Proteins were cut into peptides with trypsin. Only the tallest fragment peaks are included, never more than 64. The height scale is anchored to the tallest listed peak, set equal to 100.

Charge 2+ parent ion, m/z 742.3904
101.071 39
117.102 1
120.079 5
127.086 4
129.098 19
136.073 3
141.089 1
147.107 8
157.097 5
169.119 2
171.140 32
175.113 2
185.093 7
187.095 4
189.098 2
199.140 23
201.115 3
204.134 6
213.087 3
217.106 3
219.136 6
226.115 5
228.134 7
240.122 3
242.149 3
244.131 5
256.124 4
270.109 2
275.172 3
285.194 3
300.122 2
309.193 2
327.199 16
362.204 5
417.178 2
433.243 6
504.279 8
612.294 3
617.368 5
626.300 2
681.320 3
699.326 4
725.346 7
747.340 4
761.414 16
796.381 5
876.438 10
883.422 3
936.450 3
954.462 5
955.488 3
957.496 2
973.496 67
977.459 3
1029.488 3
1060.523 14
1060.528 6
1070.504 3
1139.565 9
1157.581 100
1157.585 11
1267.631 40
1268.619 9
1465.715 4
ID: VVQPSPDGSLAASAGK (0.99)
Modifications: none
Calculated monoisotopic mass: 1482.7678 Da
Error: -1.1 ppm
Backbone bonds with an ion: 11 of 15
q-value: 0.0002
Neutral mass: 1482.766 Da
Cleavage: one end was not made by the enzyme
Matched peaks: y2 +GK at 204.13 | y3 +A at 275.17 | y4 +S at 362.20 | y5 +A at 433.24 | y6 +A at 504.28 | y7 +L at 617.37 | y9 +GS at 761.41 | y10 +D at 876.44 | y11 +P at 973.50 | y12 +S at 1060.53 | y13 +P at 1157.58 | b3 +VVQ at 327.20 | y11-18 at 955.49 | y13-18 at 1139.57 | y14-18 at 1267.63 | y14-17 at 1268.62 | b3-18 at 309.19 | PS-28 internal at 157.10 | PS internal at 185.09 | PD internal at 213.09 | VQ internal at 228.13 | PDG internal at 270.11 | SPD internal at 300.12 | Q immonium at 101.07